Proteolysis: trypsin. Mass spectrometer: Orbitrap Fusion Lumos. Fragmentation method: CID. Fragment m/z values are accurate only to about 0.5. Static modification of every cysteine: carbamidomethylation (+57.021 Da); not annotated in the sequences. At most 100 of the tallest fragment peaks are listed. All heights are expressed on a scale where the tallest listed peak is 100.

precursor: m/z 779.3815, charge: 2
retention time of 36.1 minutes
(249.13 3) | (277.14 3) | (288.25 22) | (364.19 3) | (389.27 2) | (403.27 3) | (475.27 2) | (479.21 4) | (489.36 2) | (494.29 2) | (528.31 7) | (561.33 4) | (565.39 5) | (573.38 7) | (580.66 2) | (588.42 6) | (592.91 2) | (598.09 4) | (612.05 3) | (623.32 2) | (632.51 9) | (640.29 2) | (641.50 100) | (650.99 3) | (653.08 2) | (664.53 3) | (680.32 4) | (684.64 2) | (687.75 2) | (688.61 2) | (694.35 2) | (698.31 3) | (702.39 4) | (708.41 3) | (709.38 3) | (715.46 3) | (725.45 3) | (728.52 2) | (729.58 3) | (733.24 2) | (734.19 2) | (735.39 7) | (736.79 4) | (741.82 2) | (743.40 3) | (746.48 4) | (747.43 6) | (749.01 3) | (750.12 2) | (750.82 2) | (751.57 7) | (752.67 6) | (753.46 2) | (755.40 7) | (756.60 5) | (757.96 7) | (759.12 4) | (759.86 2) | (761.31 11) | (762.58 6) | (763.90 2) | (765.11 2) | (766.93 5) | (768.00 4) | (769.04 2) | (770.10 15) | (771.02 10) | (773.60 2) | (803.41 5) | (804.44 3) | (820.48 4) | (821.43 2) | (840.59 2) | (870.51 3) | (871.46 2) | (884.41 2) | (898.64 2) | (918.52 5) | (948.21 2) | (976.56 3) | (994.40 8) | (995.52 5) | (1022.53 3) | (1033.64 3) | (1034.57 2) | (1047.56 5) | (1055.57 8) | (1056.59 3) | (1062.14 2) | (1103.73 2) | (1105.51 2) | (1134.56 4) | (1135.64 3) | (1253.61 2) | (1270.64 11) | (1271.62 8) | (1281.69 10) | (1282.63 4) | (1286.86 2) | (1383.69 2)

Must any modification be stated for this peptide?
Negative.

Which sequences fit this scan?
YLPEHDTEGLDLR
Posterior probability: 99%
Other candidates: none close

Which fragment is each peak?
a2 249.13
b2 277.14
y2 288.25
y3 403.27
a4 475.27
y5 573.38
y11-H2O²⁺ 632.51
b5 640.29
y11²⁺ 641.50
y6 702.39
b6 755.40
prec-H2O²⁺ 770.10
y7 803.41
y7 M+1 804.44
y8 918.52
y9 1055.57
y9 M+1 1056.59
b11 1270.64
b11 M+1 1271.62
y11 1281.69
y11 M+1 1282.63
b12 1383.69

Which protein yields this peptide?
Isocitrate dehydrogenase [NADP] (H641_08677, U1EUH2), residues 501 to 513.

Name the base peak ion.
m/z 641.50: y11²⁺, the last 11 residues (PEHDTEGLDLR), charge 2+.

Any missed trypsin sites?
None.